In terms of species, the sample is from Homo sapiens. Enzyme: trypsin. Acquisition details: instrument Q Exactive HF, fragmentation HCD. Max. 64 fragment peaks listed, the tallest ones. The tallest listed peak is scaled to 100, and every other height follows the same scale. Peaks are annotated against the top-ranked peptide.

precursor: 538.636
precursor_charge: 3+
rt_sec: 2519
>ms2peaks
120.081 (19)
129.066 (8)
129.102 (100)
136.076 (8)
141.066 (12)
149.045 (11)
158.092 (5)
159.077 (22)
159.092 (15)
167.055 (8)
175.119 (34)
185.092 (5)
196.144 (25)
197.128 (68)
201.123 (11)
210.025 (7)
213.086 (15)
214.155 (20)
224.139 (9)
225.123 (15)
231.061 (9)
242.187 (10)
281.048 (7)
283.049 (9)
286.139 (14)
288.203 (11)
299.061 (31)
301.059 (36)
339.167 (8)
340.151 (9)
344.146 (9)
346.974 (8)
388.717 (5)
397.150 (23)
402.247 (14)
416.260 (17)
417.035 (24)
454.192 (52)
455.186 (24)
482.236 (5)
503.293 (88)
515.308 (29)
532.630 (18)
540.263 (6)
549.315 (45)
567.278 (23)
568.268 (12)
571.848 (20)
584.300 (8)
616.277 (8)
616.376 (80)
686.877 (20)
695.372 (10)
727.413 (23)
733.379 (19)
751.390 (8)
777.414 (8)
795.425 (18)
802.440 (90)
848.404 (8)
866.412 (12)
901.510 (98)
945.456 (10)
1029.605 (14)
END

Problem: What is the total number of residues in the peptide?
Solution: A total of 13 residues.

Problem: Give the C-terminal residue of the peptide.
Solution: Arginine (R)

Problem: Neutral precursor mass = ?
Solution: Taking the proton mass 1.00728 off the m/z and then multiplying by 3 gives 1612.886 Da.

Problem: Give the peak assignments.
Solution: 158.092 y1-NH3 | 175.119 y1 | 201.123 int. LS | 214.155 a2 | 224.139 b2-H2O | 225.123 b2-NH3 | 231.061 int. DD | 242.187 int. LK | 286.139 int. VE[Carbamidomethyl] | 288.203 y2 | 339.167 b3-H2O | 340.151 b3-NH3 | 344.146 int. LDD | 416.260 y3 | 454.192 b4-H2O | 503.293 y4 | 515.308 y8++ | 532.630 precursor-H2O+++ | 567.278 b5-H2O | 571.848 y9++ | 616.376 y5 | 686.877 y11++ | 695.372 b6-H2O | 795.425 b7-NH3 | 802.440 y6 | 901.510 y7 | 1029.605 y8

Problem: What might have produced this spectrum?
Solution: QLDDLKVE[Carbamidomethyl]LSQLR
Confidence: 0.90

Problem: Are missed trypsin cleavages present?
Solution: 1 altogether: after K6.

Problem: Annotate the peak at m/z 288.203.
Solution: Peak m/z 288.203 -> y2: the last 2 residues (LR), charge 1+.

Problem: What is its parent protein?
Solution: Large ribosomal subunit protein uL29 (RPL35, P42766), residues 20 to 32.